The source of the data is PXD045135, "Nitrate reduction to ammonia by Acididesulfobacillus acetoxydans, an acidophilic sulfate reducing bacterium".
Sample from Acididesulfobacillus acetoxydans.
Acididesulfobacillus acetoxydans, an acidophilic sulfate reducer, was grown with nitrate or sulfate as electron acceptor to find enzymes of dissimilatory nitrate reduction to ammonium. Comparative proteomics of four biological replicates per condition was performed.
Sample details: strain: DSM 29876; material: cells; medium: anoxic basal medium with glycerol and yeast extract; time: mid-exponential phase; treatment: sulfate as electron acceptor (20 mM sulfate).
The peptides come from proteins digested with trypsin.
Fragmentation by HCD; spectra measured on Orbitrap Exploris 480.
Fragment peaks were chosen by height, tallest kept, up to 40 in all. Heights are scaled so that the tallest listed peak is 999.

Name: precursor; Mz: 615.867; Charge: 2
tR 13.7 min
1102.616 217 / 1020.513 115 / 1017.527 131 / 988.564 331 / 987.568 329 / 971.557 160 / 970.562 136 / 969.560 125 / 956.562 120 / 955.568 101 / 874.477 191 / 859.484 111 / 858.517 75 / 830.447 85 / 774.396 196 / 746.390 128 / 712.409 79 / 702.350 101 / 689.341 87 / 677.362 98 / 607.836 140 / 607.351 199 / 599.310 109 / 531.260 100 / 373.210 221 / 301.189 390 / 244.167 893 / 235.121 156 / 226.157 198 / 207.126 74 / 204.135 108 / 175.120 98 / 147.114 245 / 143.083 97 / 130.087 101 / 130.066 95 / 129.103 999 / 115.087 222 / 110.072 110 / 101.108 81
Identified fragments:
147.11: y1
244.17: y2
955.57: y9
1102.62: y10
746.39: b7
874.48: b8
987.57: b9
129.10: y1-H2O
130.09: y1-NH3
226.16: y2-H2O
969.56: b9-H2O
101.11: a1
607.35: prec-NH3^2+
970.56: b9-H2O isotope
971.56: b9-H2O 2nd isotope
988.56: b9 isotope
Assignment: KFNDLGAKIPK (very high)
Chemical formula: C57H95N15O15
Monoisotopic mass: 1229.7132 Da
Intensity explained: 59%
Cleavages seen: 6 of 10
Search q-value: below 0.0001
Protein: ATP-dependent zinc metalloprotease FtsH (ftsH, A0A8S0W6J9)
Precursor neutral mass: 1229.719 Da